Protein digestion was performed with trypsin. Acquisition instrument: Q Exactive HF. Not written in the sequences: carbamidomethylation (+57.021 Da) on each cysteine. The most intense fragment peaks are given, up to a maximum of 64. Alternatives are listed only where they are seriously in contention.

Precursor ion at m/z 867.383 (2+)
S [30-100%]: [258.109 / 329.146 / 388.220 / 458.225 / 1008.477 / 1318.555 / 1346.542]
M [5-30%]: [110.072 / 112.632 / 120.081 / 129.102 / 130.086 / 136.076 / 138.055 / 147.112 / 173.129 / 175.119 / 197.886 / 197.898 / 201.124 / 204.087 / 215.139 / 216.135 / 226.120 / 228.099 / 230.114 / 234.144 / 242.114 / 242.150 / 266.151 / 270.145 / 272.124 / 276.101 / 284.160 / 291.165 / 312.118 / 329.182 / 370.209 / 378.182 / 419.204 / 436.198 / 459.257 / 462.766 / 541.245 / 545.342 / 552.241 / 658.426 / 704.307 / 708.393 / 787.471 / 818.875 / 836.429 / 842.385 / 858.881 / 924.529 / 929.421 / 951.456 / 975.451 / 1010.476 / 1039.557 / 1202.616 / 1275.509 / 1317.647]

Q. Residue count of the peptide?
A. It contains 15 residues.

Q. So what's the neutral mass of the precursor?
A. By the relation M = (m/z − 1.00728) × 2, M is 1732.751 Da.

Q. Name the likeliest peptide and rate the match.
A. RFDEFFSEGCAPGSK
Reliability: 99%

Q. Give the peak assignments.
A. 388.22 [y(4)]; 1318.56 [a(11)]; 1346.54 [b(11)]; 419.20 [b(3)]; 234.14 [y(2)]; 1275.51 [b(10)]; 129.10 [y(1)-H2O]; 459.26 [y(5)]; 842.39 [b(6)]; 120.08 [F immonium]; 291.17 [y(3)]; 147.11 [y(1)]; 370.21 [y(4)-H2O]; 226.12 [internal APG]; 929.42 [b(7)]; 216.14 [y(2)-H2O]; 242.11 [internal PGS]; 858.88 [precursor-NH3++]; 130.09 [y(1)-NH3]

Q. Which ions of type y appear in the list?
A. y1, y2, y3, y4 and y5.

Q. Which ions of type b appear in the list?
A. b3, b6, b7, b10 and b11.

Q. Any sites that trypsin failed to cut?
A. 1, on the C-terminal side of R1.

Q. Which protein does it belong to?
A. Serotransferrin (TF, P02787), residues 494 to 508.